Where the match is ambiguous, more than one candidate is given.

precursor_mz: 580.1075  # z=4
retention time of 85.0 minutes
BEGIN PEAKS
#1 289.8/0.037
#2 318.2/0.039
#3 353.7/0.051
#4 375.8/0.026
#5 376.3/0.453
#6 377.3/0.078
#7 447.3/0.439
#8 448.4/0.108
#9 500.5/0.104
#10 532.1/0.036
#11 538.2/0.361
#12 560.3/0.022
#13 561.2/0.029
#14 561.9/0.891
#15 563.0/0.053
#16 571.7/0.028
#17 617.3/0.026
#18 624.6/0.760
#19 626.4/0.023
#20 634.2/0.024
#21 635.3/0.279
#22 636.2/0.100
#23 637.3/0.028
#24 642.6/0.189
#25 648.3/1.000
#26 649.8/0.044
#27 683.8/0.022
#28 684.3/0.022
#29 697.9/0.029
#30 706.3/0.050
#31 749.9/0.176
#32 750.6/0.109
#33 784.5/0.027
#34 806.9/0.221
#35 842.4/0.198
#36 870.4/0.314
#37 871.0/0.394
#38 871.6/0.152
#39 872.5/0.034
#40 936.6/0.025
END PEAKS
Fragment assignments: {"y1": 376.3, "y2": 447.3, "y3++": 289.8, "y4": 635.3, "y4++": 318.2, "y5": 706.3, "y5++": 353.7, "b7++": 642.6, "b10++": 749.9, "b11++": 806.9, "b12++": 842.4, "b13++": 871.0, "y3-H2O": 560.3, "y3-NH3": 561.2, "y4-H2O": 617.3, "y1 isotope": 377.3, "y2 isotope": 448.4, "y4 isotope": 636.2}
Peptide call: (+229.16)-EK(+229.16)VINQLTGGLAGMAK(+229.16) [90%]
Mods: a TMT 6/10/11-plex tag on the N-terminus, a TMT 6/10/11-plex tag on K2 and a TMT 6/10/11-plex tag on K16 | Precursor mass error: +8.7 ppm | Bond coverage: 7 of 15 | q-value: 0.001 | Protein: Dihydrolipoyl dehydrogenase (lpdA, P0A9P2) | Residues: 91-106 | Taxon: Escherichia coli | Observed mass: 2316.401 Da

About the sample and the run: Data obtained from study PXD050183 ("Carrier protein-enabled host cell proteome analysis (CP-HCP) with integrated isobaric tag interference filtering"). The sample comes from Escherichia coli. Experimental condition: strain: DH5-alpha; material: cell lysate digest; medium: LB broth. Cleaved with trypsin. The instrument in this experiment was Orbitrap Fusion; ions were fragmented by CID. The fragment scans are low resolution (about ±0.5 m/z).